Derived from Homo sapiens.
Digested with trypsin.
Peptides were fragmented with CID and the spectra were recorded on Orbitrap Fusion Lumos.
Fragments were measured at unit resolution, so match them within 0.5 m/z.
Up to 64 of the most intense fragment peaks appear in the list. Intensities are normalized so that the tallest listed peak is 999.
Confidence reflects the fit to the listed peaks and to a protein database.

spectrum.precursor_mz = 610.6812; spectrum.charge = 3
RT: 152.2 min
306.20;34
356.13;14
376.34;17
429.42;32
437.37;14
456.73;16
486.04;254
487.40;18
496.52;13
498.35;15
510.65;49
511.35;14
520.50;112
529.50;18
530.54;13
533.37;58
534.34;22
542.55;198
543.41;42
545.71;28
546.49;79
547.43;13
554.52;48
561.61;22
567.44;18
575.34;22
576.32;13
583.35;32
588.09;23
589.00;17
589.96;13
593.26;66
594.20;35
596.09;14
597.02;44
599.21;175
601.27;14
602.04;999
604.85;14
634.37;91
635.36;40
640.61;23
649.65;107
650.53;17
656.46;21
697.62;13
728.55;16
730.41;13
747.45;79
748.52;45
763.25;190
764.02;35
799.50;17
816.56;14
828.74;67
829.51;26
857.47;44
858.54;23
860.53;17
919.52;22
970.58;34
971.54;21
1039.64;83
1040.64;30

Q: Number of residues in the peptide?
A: The peptide has 13 residues.

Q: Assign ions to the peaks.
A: y2 306.20 | y4 533.37 | y5 634.37 | y6 747.45 | y7 860.53 | b5 857.47 | b6 970.58 | b6++ 486.04 | b7++ 542.55 | b8++ 599.21 | b9++ 649.65 | b11++ 763.25 | y4 M+1 534.34 | y5 M+1 635.36 | y6 M+1 748.52 | b5 M+1 858.54 | b6 M+1 971.54

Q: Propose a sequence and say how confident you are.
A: (tmt)-QEQLELLITNLMR 99%

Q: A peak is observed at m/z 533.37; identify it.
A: m/z 533.37 is assigned as y4, that is, the last 4 residues (NLMR), charge 1+.

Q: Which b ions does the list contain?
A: b5, b6, b7, b8, b9 and b11.

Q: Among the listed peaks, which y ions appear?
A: y2, y4, y5, y6 and y7.

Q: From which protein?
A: Protein Spindly (SPDL1, Q96EA4), residues 191 to 203.